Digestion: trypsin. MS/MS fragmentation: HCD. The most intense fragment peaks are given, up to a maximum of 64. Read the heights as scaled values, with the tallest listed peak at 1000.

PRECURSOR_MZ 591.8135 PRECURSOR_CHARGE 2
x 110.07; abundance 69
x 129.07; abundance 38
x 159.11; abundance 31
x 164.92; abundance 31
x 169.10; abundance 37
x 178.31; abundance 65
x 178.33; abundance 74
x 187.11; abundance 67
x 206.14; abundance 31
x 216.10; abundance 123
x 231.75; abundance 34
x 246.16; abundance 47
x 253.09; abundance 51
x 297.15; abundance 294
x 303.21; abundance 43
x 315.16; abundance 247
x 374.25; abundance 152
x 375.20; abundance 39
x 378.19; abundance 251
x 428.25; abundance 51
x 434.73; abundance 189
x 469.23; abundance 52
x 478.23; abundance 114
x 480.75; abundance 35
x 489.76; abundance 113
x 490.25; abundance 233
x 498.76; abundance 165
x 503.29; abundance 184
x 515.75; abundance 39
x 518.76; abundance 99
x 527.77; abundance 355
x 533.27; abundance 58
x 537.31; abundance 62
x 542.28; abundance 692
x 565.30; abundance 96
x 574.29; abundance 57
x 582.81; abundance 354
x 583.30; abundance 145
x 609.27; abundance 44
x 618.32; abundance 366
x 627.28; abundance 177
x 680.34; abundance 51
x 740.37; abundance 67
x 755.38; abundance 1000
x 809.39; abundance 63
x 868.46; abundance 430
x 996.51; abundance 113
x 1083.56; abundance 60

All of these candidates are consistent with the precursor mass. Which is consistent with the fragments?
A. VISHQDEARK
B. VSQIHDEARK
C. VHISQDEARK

(B)

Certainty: very high, 99%
Peak identities:
- y2, 303.21
- y3, 374.25
- y4, 503.29
- y5, 618.32
- y6, 755.38
- y6^2, 378.19
- y7, 868.46
- y7^2, 434.73
- y8, 996.51
- y8^2, 498.76
- y9, 1083.56
- y9^2, 542.28
- b2, 187.11
- b3, 315.16
- b4, 428.25
- b5, 565.30
- b6, 680.34
- b7, 809.39
- b9^2, 518.76
- y8-H2O^2, 489.76
- y8-NH3^2, 490.25
- y9-H2O^2, 533.27
- b2-H2O, 169.10
- b3-H2O, 297.15
- a2, 159.11
- a5, 537.31
- precursor-H2O^2, 582.81
- precursor-NH3^2, 583.30
- int SQ, 216.10
- int HD, 253.09
- immonium H, 110.07